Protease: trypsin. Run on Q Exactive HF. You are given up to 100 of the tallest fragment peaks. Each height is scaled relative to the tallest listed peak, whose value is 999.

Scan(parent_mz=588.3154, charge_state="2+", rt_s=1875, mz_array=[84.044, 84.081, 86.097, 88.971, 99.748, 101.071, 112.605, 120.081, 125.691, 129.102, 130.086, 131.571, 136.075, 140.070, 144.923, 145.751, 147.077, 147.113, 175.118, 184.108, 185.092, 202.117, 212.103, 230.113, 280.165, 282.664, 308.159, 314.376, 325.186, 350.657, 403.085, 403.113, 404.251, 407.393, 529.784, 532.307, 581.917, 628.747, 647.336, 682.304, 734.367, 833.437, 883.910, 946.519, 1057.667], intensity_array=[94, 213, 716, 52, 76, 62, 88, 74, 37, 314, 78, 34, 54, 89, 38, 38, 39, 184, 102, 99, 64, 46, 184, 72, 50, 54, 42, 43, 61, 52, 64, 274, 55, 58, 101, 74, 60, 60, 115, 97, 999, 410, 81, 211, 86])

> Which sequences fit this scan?
QTLVSDQSGIK
Conf.: very strong

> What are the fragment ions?
147.11  y1
404.25  y4
532.31  y5
647.34  y6
734.37  y7
833.44  y8
946.52  y9
230.11  b2
129.10  y1-H2O
130.09  y1-NH3
212.10  b2-H2O
325.19  b3-H2O
101.07  a1
202.12  a2
84.04  immonium Q-NH3
84.08  immonium K-NH3
86.10  immonium L/I

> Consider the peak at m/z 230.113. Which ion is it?
Peak m/z 230.113 -> b2: the first 2 residues (QT), charge 1+.